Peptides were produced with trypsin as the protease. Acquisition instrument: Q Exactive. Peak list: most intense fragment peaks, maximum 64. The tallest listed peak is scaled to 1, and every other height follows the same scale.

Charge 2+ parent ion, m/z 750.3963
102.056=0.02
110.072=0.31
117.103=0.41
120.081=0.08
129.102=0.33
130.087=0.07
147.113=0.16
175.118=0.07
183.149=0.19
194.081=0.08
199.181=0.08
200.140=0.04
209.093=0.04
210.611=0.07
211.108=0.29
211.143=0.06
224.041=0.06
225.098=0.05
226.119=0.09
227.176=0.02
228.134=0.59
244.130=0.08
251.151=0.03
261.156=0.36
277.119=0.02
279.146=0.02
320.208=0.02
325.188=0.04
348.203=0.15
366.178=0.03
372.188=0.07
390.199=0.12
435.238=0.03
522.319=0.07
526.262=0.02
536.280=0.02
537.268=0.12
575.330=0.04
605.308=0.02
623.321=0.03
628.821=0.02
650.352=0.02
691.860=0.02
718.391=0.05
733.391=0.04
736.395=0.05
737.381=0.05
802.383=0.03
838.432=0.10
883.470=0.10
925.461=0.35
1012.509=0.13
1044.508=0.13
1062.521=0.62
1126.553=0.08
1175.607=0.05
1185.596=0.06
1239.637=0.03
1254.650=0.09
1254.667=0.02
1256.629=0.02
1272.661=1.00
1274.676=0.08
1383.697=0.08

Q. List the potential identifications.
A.
1) VQPLHSTSLFENK (99%)

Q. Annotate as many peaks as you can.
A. 1272.661 (y11), 1062.521 (y9), 228.134 (b2), 261.156 (y2), 925.461 (y8), 129.102 (y1-H2O), 110.072 (imm(H)), 211.108 (b2-NH3), 183.149 (internal PL-CO), 147.113 (y1), 348.203 (internal PLH), 1044.508 (y9-H2O), 537.268 (y4), 390.199 (y3), 838.432 (y7), 1254.650 (y11-H2O), 226.119 (internal QP), 120.081 (imm(F)), 1383.697 (y12-NH3), 244.130 (y2-NH3), 372.188 (y3-H2O), 130.087 (y1-NH3), 211.143 (internal PL), 225.098 (internal HS), 1175.607 (y10), 737.381 (y6), 325.188 (b3), 200.140 (a2), 575.330 (b5), 435.238 (internal PLHS), 251.151 (internal LH), 1239.637 (b11), 650.352 (y5), 691.860 (y12-H2O(2+)), 536.280 (internal PLHST), 102.056 (imm(E)), 277.119 (internal FE)

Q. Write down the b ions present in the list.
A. b2, b3, b5 and b11.